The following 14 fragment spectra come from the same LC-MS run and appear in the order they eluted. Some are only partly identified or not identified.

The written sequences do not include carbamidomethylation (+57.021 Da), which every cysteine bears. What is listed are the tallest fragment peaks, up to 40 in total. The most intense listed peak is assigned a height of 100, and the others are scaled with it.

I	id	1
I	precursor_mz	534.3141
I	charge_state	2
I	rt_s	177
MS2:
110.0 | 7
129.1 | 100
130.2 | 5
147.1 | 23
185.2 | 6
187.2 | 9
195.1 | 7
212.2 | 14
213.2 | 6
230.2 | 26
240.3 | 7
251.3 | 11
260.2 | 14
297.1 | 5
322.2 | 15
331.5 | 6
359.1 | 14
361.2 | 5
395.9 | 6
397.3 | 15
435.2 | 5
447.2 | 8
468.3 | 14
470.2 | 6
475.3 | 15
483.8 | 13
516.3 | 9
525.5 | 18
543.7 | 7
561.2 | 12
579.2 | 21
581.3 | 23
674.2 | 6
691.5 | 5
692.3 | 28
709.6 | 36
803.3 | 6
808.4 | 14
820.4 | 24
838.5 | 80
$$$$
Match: TKEQIAHLK
Conf.: confident, 99%
Stretches of unproven order: none
Assigned peaks: 110.0 is H immonium; 129.1 is y(1)-H2O; 147.1 is y(1); 212.2 is b(2)-H2O; 230.2 is b(2); 260.2 is y(2); 359.1 is b(3); 397.3 is y(3); 468.3 is y(4); 470.2 is b(4)-NH3; 483.8 is y(8)²⁺; 525.5 is parent-H2O²⁺; 581.3 is y(5); 692.3 is y(6)-NH3; 709.6 is y(6); 808.4 is b(7); 820.4 is y(7)-H2O; 838.5 is y(7)

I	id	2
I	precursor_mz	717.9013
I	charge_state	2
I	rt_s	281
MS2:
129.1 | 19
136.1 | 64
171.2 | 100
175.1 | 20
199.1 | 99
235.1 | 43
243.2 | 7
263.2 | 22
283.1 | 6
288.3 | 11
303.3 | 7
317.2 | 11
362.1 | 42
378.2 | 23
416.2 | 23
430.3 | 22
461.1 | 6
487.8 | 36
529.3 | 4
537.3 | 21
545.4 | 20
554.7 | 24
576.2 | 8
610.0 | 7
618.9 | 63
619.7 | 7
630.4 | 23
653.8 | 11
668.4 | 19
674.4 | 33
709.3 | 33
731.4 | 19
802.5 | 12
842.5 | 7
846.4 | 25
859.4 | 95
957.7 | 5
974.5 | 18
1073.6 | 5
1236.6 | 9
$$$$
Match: VVYVDGKEEIRK
Conf.: confident, 99%
Stretches of unproven order: R11-K12
Assigned peaks: 129.1 is y(1)-H2O; 136.1 is Y immonium; 171.2 is a(2); 199.1 is b(2); 303.3 is y(2); 362.1 is b(3); 416.2 is y(3); 430.3 is y(7)²⁺; 461.1 is b(4); 487.8 is y(8)²⁺; 537.3 is y(9)²⁺; 545.4 is y(4); 576.2 is b(5); 610.0 is y(10)-H2O²⁺; 618.9 is y(10)²⁺; 668.4 is y(11)²⁺; 674.4 is y(5); 802.5 is y(6); 842.5 is y(7)-NH3; 859.4 is y(7); 974.5 is y(8); 1073.6 is y(9); 1236.6 is y(10)

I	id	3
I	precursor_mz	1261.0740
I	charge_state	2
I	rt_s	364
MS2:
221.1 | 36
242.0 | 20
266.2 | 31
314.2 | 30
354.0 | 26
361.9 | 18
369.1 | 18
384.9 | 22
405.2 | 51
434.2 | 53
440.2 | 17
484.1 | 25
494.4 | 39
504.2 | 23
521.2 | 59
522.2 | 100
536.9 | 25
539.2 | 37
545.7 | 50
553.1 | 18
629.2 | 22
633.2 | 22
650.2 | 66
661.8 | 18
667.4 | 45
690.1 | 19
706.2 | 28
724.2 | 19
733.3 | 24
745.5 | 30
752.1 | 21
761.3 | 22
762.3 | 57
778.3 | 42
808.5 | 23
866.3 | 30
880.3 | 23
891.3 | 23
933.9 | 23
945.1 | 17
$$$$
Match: LAEAHQQECCQKFEQLSESAK
Conf.: probable, 90%
Stretches of unproven order: L1-E3, A4-H5, E8-F13, Q15-L16, E18-K21
Assigned peaks: 314.2 is b(3); 434.2 is y(4); 504.2 is b(5)-H2O or y(5)-NH3; 521.2 is y(5); 522.2 is b(5); 633.2 is b(6)-NH3; 650.2 is b(6); 761.3 is b(7)-NH3; 762.3 is y(7); 778.3 is b(7); 880.3 is b(14)²⁺; 891.3 is y(8)

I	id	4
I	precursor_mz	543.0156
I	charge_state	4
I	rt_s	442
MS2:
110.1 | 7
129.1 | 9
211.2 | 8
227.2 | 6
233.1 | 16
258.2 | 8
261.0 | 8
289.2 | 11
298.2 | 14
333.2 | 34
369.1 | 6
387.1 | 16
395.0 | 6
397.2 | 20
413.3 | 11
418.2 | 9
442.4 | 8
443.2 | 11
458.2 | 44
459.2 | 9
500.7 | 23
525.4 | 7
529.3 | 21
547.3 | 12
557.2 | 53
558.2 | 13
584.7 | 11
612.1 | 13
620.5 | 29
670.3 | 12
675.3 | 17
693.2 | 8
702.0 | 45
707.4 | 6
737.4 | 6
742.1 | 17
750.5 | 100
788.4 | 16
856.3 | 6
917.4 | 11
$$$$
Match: CPEAVIPYANHELKEENR
Conf.: confident, 99%
Stretches of unproven order: C1-P2, A9-H11, N17-R18
Assigned peaks: 110.1 is H immonium; 258.2 is b(2); 289.2 is y(2); 369.1 is b(3)-H2O; 387.1 is b(3); 395.0 is y(6)²⁺; 418.2 is y(3); 458.2 is b(4); 459.2 is b(4) iso1; 529.3 is a(5) or y(4)-H2O; 547.3 is y(4); 557.2 is b(5); 584.7 is y(9)²⁺ or b(15)³⁺; 620.5 is y(10)²⁺; 670.3 is b(6); 675.3 is y(5); 702.0 is y(11)²⁺; 750.5 is y(12)²⁺; 788.4 is y(6); 856.3 is y(14)²⁺; 917.4 is y(7)

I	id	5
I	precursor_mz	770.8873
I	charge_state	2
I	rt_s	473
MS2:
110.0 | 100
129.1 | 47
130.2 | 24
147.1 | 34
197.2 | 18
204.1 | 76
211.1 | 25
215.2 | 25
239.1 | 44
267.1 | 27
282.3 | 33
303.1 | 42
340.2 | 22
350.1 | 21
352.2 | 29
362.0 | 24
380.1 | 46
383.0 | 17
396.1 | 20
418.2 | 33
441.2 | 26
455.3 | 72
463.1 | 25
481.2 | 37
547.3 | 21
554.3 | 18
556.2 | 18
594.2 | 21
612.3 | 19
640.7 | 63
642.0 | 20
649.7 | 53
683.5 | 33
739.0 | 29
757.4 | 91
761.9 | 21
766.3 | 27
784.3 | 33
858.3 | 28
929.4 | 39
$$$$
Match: IEHTMATPLEDVGK
Conf.: confident, 99%
Stretches of unproven order: I1-E2
Assigned peaks: 110.0 is H immonium; 129.1 is y(1)-H2O; 147.1 is y(1); 204.1 is y(2); 215.2 is a(2); 303.1 is y(3); 352.2 is a(3); 362.0 is b(3)-H2O; 380.1 is b(3); 418.2 is y(4); 441.2 is b(8)²⁺; 463.1 is b(4)-H2O; 481.2 is b(4); 547.3 is y(5); 594.2 is b(5)-H2O; 612.3 is b(5); 649.7 is y(12)²⁺; 757.4 is y(7); 761.9 is parent-H2O²⁺; 766.3 is b(7)-H2O; 784.3 is b(7); 858.3 is y(8); 929.4 is y(9)

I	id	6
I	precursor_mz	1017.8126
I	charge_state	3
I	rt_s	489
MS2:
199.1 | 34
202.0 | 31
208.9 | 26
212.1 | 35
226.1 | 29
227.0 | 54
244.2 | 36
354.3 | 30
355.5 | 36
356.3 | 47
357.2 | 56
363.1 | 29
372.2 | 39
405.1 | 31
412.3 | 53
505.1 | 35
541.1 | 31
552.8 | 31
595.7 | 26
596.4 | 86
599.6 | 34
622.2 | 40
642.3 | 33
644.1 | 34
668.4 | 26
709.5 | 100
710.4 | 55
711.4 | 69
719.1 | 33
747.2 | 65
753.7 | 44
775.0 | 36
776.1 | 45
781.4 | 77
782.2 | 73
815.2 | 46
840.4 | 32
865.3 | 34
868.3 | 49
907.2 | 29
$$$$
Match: RLAALALASSENSSSTPEECEEMSEKPK
Conf.: probable, 90%
Stretches of unproven order: R1-A4, L5-A6, A8-N12, S13-E25, P27-K28
Assigned peaks: 226.1 is y(2)-H2O; 244.2 is y(2); 355.5 is b(7)²⁺; 372.2 is y(3); 412.3 is b(4); 596.4 is b(6); 599.6 is b(12)²⁺; 709.5 is b(7); 710.4 is b(7) iso1

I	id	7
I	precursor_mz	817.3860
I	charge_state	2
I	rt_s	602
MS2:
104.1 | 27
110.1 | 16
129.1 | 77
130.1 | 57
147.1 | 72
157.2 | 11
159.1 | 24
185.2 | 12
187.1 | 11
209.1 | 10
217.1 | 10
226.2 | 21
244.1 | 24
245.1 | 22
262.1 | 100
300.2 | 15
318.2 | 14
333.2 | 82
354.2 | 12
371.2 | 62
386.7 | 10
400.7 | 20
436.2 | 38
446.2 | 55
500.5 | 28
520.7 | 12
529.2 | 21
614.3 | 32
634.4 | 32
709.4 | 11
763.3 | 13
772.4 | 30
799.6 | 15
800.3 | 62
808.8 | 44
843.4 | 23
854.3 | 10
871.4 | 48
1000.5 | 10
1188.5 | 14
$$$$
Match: RVDENWAEGMLADK
Conf.: confident, 99%
Stretches of unproven order: R1-D3, E4-N5
Assigned peaks: 104.1 is M immonium; 129.1 is a(1); 147.1 is y(1); 159.1 is W immonium; 244.1 is y(2)-H2O; 262.1 is y(2); 333.2 is y(3); 354.2 is b(3)-NH3; 371.2 is b(3); 436.2 is b(7)²⁺; 446.2 is y(4); 529.2 is b(9)²⁺; 614.3 is b(5); 634.4 is y(6); 763.3 is y(7); 772.4 is a(6); 800.3 is b(6); 808.8 is parent-H2O²⁺; 843.4 is a(7); 871.4 is b(7); 1000.5 is b(8); 1188.5 is b(10)

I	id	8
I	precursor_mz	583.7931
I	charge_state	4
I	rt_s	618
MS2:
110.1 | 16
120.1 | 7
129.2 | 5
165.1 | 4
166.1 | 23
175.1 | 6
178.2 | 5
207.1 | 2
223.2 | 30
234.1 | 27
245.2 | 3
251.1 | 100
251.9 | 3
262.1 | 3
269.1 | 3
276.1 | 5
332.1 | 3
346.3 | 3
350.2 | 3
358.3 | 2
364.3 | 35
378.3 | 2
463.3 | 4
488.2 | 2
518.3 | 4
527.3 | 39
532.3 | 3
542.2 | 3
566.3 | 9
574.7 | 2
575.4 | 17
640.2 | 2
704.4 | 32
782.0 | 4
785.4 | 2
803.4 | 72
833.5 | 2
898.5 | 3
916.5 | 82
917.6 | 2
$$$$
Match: FQLPGNIGFDCHLNGTASQKK
Conf.: probable, 90%
Stretches of unproven order: F1-Q2, L3-I7, G8-C11, H12-L13, N14-K21
Assigned peaks: 110.1 is H immonium; 276.1 is b(2); 542.2 is y(10)²⁺; 782.0 is y(14)²⁺; 833.5 is y(8)

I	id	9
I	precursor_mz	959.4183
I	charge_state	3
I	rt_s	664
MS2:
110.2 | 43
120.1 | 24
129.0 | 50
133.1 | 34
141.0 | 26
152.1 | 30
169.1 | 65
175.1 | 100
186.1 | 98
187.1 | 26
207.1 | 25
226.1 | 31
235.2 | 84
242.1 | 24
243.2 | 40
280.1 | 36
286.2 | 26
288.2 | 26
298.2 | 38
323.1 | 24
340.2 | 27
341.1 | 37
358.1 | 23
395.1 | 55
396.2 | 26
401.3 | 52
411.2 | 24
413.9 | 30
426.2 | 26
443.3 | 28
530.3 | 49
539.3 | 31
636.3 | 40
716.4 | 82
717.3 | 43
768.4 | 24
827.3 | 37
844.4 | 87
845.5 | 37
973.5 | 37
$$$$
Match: GQGDLQCPHCLQCFSDEQGEELLR
Conf.: probable, 90%
Stretches of unproven order: G1-Q2, L5-D16, G19-E20
Assigned peaks: 110.2 is H immonium; 120.1 is F immonium; 169.1 is b(2)-NH3; 175.1 is y(1); 186.1 is b(2); 243.2 is b(3); 288.2 is y(2); 340.2 is b(4)-H2O; 341.1 is b(4)-NH3; 358.1 is b(4); 401.3 is y(3); 443.3 is a(5); 530.3 is y(4); 716.4 is y(6); 717.3 is y(6) iso1; 844.4 is y(7); 845.5 is y(7) iso1; 973.5 is y(8)

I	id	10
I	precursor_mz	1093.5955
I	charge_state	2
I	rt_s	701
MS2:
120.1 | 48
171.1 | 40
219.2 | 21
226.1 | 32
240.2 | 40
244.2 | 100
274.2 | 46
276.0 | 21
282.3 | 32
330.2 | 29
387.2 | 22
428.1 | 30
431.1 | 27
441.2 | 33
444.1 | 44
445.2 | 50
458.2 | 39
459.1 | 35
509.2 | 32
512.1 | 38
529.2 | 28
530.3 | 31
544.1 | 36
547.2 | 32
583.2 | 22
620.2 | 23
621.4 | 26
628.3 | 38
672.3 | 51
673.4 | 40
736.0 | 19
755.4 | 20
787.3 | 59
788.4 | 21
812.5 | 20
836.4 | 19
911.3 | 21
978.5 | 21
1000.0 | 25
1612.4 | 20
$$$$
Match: VAFGSLAANGPTTLVDKVSNPK
Conf.: probable, 90%
Stretches of unproven order: V1-A2, F3-V15, K17-V18, S19-N20, P21-K22
Assigned peaks: 120.1 is F immonium; 171.1 is b(2); 226.1 is y(2)-H2O; 244.2 is y(2); 428.1 is y(4)-NH3; 444.1 is b(5)-H2O; 445.2 is y(4); 628.3 is b(7)-H2O; 672.3 is y(6); 787.3 is y(7); 788.4 is y(7) iso1; 1000.0 is y(20)-H2O²⁺ or y(20)-NH3²⁺

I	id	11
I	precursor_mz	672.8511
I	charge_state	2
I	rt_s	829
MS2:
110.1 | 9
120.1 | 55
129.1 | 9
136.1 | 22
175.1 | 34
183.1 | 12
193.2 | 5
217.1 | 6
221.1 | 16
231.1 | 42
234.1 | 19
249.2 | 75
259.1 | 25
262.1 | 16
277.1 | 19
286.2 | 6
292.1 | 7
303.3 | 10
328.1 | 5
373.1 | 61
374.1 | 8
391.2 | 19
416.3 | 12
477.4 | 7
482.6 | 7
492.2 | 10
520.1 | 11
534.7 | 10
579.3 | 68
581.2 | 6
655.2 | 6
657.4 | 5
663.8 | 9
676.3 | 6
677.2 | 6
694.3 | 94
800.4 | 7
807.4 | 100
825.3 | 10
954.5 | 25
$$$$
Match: EFNFLDYLKR
Conf.: confident, 99%
Stretches of unproven order: E1-F2
Assigned peaks: 120.1 is F immonium; 136.1 is Y immonium; 175.1 is y(1); 249.2 is a(2); 259.1 is b(2)-H2O; 277.1 is b(2); 286.2 is y(2)-NH3; 303.3 is y(2); 373.1 is b(3)-H2O; 391.2 is b(3); 416.3 is y(3); 520.1 is b(4)-H2O; 534.7 is y(8)²⁺; 579.3 is y(4); 663.8 is parent-H2O²⁺; 676.3 is y(5)-H2O; 694.3 is y(5); 807.4 is y(6); 954.5 is y(7)

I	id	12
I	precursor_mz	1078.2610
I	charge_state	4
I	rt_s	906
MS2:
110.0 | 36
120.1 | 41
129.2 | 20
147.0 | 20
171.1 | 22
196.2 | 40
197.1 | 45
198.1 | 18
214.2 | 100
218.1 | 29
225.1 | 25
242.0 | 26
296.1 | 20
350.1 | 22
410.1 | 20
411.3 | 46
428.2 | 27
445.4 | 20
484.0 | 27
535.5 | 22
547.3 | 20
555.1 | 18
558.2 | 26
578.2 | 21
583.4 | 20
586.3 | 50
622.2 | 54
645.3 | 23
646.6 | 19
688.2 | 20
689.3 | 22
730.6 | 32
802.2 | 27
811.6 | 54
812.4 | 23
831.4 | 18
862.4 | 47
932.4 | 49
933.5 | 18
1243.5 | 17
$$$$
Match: QIADFMASTSHAVFPTSSMNVSMM(ox)TPINDLHTADSLNLAK
Conf.: unlikely, 30%
Alternative assignments: QIADFMASTSHAVFPTSSM(ox)NVSMMTPINDLHTADSLNLAK (unlikely, 30%); QIADFMASTSHAVFPTSSMNVSM(ox)MTPINDLHTADSLNLAK (unlikely, 25%)
Localization is not certain.
Assigned peaks (best match): 110.0 is H immonium; 120.1 is F immonium; 147.0 is y(1); 214.2 is a(2); 218.1 is y(2); 242.0 is b(2); 296.1 is b(3)-NH3; 410.1 is b(4)-H2O; 428.2 is b(4) or y(4)-NH3; 445.4 is y(4); 547.3 is a(5); 558.2 is y(5); 645.3 is y(6); 688.2 is b(6)-H2O; 802.2 is b(15)²⁺; 811.6 is y(22)³⁺ or y(15)²⁺; 831.4 is y(8); 932.4 is y(9); 933.5 is y(9) iso1; 1243.5 is b(12)-NH3

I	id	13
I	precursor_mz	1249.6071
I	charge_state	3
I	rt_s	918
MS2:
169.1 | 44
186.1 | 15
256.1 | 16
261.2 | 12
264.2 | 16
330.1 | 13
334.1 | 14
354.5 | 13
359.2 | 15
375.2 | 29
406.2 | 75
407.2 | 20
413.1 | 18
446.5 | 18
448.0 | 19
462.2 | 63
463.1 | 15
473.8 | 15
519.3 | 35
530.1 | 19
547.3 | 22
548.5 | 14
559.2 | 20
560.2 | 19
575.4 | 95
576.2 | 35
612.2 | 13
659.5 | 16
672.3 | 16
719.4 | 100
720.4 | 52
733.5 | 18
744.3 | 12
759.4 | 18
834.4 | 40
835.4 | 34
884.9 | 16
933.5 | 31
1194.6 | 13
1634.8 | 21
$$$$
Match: KGYLLPSPNYPTTMSCSESPAANSFLVDSLISSGR
Conf.: probable, 90%
Stretches of unproven order: K1-G2, Y3-L4, P8-A21, A22-L26, S29-L30, S32-R35
Assigned peaks: 169.1 is b(2)-NH3; 186.1 is b(2); 406.2 is y(4); 407.2 is y(4) iso1; 462.2 is b(4); 463.1 is b(4) iso1; 519.3 is y(5); 547.3 is a(5); 575.4 is b(5); 576.2 is b(5) iso1; 672.3 is b(6); 719.4 is y(7); 720.4 is y(7) iso1; 733.5 is y(14)²⁺; 759.4 is b(7); 834.4 is y(8); 933.5 is y(9)

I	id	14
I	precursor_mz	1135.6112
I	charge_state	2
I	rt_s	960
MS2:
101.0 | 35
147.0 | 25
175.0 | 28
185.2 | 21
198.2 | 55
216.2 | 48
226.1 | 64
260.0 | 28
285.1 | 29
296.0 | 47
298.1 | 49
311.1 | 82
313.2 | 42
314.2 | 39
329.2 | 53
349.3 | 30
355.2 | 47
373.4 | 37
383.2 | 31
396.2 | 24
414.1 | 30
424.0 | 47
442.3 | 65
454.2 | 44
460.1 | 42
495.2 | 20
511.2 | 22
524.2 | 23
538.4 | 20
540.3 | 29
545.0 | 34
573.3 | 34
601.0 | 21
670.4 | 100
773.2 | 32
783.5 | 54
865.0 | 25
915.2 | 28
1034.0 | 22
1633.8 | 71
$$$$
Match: LMQSLPQEVM(ox)EANLPSILLK
Conf.: probable, 90%
Stretches of unproven order: L1-S4, L5-N13, L14-I17
Assigned peaks: 147.0 is y(1); 260.0 is y(2); 355.2 is b(3)-H2O or y(3)-H2O; 373.4 is y(3); 442.3 is b(4)-H2O; 460.1 is b(4); 540.3 is y(10)-H2O²⁺; 573.3 is b(5) or y(5); 670.4 is y(6) or b(6); 783.5 is y(7)

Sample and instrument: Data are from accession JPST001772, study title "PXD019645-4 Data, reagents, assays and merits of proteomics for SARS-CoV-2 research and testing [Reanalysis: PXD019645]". The digesting enzyme was trypsin. Which instrument? Orbitrap Fusion Lumos. Expect fragment mass errors of up to 0.5 m/z.